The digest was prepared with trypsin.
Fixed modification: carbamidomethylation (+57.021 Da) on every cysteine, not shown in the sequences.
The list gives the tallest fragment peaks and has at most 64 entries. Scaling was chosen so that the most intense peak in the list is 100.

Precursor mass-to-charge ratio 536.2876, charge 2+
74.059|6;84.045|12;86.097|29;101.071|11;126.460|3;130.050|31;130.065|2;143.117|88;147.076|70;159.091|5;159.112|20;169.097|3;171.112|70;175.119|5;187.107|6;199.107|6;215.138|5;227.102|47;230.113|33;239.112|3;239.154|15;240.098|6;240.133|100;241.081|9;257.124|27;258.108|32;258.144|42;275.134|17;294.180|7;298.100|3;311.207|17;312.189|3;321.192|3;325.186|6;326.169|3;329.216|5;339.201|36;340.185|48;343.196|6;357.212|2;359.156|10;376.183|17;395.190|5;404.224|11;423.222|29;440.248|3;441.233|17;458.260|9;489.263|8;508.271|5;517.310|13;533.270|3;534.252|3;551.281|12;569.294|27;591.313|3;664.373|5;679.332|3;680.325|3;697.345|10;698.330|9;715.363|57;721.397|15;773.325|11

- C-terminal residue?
  Glutamine (Q).

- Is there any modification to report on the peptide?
  None to report.

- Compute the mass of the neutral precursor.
  Take the m/z, subtract 1.00728, multiply what remains by 2, and you get 1070.561 Da.

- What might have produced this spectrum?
  AVSVPELTQQ
Match probability: 99%

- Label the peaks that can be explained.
  147.08 y(1), 275.13 y(2), 376.18 y(3), 489.26 y(4), 715.36 y(6), 171.11 b(2), 258.14 b(3), 357.21 b(4), 130.05 y(1)-NH3, 257.12 y(2)-H2O, 258.11 y(2)-NH3, 359.16 y(3)-NH3, 697.35 y(6)-H2O, 698.33 y(6)-NH3, 240.13 b(3)-H2O, 339.20 b(4)-H2O, 143.12 a(2), 329.22 a(4), 159.11 internal VS-CO, 169.10 internal VS-H2O, 187.11 internal VS, 199.11 internal PE-CO, 215.14 internal LT, 227.10 internal PE, 230.11 internal TQ, 325.19 internal LTQ-H2O, 326.17 internal VPE, 340.19 internal PEL, 343.20 internal LTQ, 441.23 internal PELT, 569.29 internal PELTQ, 74.06 imm. T, 84.05 imm. E-H2O, 86.10 imm. L/I, 101.07 imm. Q

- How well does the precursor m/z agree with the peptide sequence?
  Expected m/z 536.2877; deviation -0.1 ppm.

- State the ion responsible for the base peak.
  m/z 240.133 is b(3)-H2O: the first 3 residues (AVS), charge 1+ after loss of water.